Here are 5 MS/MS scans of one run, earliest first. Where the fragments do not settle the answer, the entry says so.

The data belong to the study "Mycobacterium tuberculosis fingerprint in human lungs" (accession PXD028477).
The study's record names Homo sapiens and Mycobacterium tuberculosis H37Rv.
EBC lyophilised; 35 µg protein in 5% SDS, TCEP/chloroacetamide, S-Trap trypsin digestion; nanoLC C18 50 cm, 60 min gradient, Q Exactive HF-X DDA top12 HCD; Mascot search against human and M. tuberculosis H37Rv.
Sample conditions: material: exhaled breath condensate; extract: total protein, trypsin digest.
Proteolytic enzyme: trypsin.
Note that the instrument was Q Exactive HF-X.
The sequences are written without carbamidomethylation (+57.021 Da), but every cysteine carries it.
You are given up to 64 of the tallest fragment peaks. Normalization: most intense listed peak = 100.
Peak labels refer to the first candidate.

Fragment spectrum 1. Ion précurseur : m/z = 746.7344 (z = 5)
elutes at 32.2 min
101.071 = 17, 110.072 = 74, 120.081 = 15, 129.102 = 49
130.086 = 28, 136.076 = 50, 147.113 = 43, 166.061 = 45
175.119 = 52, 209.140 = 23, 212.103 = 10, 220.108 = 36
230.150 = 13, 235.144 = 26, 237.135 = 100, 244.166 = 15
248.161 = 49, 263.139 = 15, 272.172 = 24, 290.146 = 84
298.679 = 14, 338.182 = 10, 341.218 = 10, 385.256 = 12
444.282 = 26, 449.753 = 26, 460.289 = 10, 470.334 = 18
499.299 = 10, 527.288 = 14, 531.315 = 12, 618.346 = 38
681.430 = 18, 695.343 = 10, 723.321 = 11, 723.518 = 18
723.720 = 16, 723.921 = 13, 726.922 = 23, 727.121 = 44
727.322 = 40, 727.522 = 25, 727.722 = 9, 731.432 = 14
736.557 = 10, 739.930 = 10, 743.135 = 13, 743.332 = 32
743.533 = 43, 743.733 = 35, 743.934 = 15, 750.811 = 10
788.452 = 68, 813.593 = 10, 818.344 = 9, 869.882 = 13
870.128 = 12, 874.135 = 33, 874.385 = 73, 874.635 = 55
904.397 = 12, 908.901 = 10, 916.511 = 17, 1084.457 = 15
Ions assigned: -
Assignment: unassigned

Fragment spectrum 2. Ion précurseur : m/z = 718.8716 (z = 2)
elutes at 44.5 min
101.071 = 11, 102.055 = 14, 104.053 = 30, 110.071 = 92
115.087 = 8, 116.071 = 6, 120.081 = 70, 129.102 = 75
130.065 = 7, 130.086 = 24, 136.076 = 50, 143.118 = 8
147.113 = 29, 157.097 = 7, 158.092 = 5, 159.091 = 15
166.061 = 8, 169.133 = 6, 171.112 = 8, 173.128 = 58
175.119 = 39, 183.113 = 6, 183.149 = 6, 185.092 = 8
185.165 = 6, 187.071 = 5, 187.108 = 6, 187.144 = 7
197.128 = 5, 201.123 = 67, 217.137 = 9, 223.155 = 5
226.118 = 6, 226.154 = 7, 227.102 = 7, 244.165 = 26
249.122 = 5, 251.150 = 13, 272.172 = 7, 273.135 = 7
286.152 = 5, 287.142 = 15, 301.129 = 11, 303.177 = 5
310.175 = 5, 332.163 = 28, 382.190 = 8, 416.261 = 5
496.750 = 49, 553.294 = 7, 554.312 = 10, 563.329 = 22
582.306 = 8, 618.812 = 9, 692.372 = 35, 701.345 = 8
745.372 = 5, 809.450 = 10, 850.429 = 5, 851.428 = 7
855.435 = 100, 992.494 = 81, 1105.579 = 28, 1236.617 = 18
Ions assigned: y1 (175.119); y2 (303.177); y3 (416.261); y4 (563.329); y5 (692.372); y6 (855.435); y7 (992.494); y7^2 (496.750); y8 (1105.579); y8^2 (553.294); y9 (1236.617); y9^2 (618.812); b2 (201.123); b3 (332.163); b5 (582.306); b6 (745.372); y1-NH3 (158.092); y2-NH3 (286.152); b2-H2O (183.113); a2 (173.128); a5 (554.312); internal LH-CO (223.155); internal LH (251.150); internal HY-CO (273.135); internal HY (301.129); internal MLH (382.190); immonium Q (101.071); immonium E (102.055); immonium M (104.053); immonium H (110.071); immonium F (120.081); immonium Y (136.076)
Assignment: SLMLHYEFLQR
Probability correct: 0.99
Formula: C66H101N17O17S

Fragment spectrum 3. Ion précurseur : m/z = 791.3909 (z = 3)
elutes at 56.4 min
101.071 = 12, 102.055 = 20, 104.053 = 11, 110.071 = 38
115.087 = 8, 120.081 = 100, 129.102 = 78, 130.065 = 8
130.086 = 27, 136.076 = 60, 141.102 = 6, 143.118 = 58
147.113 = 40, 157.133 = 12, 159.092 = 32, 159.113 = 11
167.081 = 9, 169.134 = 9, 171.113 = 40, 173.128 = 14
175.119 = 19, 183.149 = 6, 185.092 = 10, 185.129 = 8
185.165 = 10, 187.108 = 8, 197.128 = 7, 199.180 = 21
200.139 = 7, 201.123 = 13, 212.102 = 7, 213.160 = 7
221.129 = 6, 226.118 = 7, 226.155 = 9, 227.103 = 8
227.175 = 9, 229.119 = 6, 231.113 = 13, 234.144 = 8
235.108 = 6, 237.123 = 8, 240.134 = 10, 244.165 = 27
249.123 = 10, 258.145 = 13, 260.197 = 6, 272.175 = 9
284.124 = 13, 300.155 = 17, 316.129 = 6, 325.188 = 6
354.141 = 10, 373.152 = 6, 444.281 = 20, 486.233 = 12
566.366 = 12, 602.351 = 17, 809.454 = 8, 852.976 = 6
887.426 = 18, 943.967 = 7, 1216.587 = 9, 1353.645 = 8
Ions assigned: y1 (147.113); y2 (260.197); y4 (444.281); y11 (1216.587); y12 (1353.645); y16^2 (887.426); y17^2 (943.967); b2 (171.113); b3 (300.155); b4 (486.233); y1-H2O (129.102); y1-NH3 (130.086); a2 (143.118); internal IGS-H2O (240.134); internal IGS (258.145); immonium E (102.055); immonium H (110.071); immonium Y (136.076); immonium W (159.092)
Assignment: GLEWIGSIYHSGSTYYNPSLK
Probability correct: 0.90
Formula: C110H158N26O33

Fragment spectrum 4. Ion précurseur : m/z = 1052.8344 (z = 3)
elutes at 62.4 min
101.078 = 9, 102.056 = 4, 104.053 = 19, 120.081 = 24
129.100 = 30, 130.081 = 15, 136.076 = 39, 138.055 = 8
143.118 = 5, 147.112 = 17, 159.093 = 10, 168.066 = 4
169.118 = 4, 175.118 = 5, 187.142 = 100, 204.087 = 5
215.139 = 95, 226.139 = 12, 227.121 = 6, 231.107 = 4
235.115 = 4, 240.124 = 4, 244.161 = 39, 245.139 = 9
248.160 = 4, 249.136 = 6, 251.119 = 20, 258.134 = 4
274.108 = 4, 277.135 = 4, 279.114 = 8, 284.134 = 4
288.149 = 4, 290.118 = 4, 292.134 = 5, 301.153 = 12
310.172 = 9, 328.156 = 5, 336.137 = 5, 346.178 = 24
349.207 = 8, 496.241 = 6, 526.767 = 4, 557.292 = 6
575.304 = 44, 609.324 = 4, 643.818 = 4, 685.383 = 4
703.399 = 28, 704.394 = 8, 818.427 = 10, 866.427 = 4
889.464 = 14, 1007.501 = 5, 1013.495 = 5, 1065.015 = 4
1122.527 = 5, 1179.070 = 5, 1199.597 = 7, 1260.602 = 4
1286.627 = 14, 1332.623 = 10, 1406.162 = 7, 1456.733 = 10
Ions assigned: y1 (147.112); y2 (248.160); y3 (349.207); y5 (575.304); y6 (703.399); y7 (818.427); y8 (889.464); y9^2 (526.767); y10 (1199.597); y11 (1286.627); y11^2 (643.818); y13 (1456.733); y17^2 (1007.501); y18^2 (1065.015); y19^2 (1122.527); y20^2 (1179.070); y21^2 (1260.602); y23^2 (1332.623); y24^2 (1406.162); b2 (215.139); b3 (346.178); y5-H2O (557.292); y6-H2O (685.383); a2 (187.142); internal MF-CO (251.119); internal MF (279.114); internal MFG (336.137); immonium E (102.056); immonium M (104.053); immonium F (120.081); immonium Y (136.076); immonium W (159.093)
Assignment: TLMFGSYLDDEKNWGLSFYADKPETTK
Probability correct: 0.99
Formula: C144H210N32O46S

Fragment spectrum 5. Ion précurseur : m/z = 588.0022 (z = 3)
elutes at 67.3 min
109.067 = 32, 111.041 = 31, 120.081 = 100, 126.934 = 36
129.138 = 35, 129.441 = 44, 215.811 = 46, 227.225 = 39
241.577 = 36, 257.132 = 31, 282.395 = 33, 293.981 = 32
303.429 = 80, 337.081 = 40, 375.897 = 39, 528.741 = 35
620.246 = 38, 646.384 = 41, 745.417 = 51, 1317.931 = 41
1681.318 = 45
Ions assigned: -
Assignment: no confident match